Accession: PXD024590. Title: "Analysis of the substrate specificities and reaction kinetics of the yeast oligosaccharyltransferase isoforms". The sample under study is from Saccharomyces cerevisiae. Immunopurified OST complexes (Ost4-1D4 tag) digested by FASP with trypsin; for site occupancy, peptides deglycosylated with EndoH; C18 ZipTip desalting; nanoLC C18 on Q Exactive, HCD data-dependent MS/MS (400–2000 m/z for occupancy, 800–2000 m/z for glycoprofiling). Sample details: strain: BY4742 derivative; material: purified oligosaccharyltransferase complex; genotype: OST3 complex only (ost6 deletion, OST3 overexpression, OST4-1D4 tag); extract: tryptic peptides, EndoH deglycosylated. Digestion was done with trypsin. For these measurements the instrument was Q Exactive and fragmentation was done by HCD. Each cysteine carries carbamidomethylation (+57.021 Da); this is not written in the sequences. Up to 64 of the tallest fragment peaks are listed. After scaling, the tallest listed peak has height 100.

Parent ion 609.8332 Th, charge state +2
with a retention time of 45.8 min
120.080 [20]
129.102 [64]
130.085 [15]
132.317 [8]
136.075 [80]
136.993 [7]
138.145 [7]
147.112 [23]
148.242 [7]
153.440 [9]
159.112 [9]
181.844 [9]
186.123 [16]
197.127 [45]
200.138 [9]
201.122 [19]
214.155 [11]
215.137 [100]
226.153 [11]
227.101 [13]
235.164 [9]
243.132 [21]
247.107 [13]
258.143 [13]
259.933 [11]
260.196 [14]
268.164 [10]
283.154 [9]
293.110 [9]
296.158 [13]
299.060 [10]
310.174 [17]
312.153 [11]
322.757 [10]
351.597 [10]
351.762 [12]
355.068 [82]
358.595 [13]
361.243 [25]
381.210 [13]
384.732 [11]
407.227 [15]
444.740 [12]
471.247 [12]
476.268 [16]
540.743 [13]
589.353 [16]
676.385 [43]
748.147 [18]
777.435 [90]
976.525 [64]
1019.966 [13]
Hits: {"ELAQTSIDTLK": "99%"}
Modifications: none
Elemental formula: C52H91N13O20
Error: +1.2 ppm
Intensity explained: 47%
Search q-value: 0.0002
Protein: U1 small nuclear ribonucleoprotein C (YHC1, Q05900)
Species: Saccharomyces cerevisiae
Neutral mass: 1217.652 Da
Matched peaks: 215.137 [a2] | 777.435 [y7] | 976.525 [y9] | 129.102 [y1-H2O] | 676.385 [y6] | 361.243 [y3] | 147.112 [y1] | 243.132 [b2] | 201.122 [int(SI)] | 589.353 [y5] | 476.268 [y4] | 130.085 [y1-NH3] | 260.196 [y2] | 296.158 [b3-H2O] | 444.740 [y8-NH3 2+]